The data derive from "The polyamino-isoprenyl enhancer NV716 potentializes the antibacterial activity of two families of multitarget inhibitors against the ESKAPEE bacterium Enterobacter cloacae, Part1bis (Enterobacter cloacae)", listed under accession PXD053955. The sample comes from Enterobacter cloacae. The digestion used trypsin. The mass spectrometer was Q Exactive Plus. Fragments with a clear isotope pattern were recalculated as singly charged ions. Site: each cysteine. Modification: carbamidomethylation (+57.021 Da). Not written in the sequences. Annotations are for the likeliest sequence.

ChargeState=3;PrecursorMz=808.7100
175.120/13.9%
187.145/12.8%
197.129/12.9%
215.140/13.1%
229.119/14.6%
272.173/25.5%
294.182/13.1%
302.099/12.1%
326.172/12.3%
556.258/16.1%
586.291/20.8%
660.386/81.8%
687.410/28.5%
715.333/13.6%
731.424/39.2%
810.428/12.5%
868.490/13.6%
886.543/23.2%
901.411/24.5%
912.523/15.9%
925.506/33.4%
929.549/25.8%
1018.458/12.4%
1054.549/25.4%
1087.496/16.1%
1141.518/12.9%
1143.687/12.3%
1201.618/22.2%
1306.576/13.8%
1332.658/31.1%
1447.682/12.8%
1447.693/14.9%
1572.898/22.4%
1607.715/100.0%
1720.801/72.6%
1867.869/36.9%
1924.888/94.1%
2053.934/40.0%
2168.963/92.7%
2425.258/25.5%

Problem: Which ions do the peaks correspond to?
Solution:
y1: 175.120
internal LD: 229.119
y2: 272.173
internal DEG: 302.099
y5: 660.386
y6: 731.424
y7: 868.490
y8: 925.506
y17-18^2: 1018.458
y9: 1054.549
y19^2: 1141.518
y10: 1201.618
y11: 1332.658
y12: 1447.682
y13: 1607.715
y14: 1720.801
y15: 1867.869
y16: 1924.888
y17: 2053.934
y18: 2168.963

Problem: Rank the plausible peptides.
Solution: AALDEGFICDMFEGHAPYKPR, 99%

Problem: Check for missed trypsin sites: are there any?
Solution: Missed sites: 0.